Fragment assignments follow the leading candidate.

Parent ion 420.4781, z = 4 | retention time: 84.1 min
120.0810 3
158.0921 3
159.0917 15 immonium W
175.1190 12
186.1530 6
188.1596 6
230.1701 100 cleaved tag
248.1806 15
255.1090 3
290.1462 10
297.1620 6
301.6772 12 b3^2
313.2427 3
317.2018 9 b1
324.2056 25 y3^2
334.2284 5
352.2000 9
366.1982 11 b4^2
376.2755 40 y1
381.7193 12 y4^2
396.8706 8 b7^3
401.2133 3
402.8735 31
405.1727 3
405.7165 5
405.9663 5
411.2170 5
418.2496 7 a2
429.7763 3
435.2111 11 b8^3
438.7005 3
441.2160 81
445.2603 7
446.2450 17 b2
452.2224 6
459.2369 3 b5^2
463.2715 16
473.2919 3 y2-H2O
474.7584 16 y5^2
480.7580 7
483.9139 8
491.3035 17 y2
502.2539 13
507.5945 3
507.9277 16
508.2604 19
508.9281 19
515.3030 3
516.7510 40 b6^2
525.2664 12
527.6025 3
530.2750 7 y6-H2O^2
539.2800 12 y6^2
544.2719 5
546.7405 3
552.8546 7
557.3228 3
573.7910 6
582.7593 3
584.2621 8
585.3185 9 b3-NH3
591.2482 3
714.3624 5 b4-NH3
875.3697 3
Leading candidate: [TMT6plex]-SEREWDRDK[TMT6plex] (confident)
Modified residues: a TMT 6/10/11-plex tag on the N-terminus and a TMT 6/10/11-plex tag on K9
Elemental formula: C66[13C]8H117N19[15N]2O23
Theoretical neutral mass: 1677.8840 Da
Protein match: Apoptotic chromatin condensation inducer in the nucleus (ACIN1, Q9UKV3)
Taxon: Homo sapiens
Measured neutral mass: 1677.883 Da

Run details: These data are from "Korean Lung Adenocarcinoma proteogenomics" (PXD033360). The sample is from Homo sapiens. Experimental condition: material: lung tissue; clinical group: never-smoker lung adenocarcinoma without EGFR or ALK alteration; extract: tryptic peptides, high-pH reversed-phase fraction, global proteome; fraction: 21. Proteins were cut into peptides with trypsin. The measurements used Q Exactive as the mass spectrometer and HCD for fragmentation.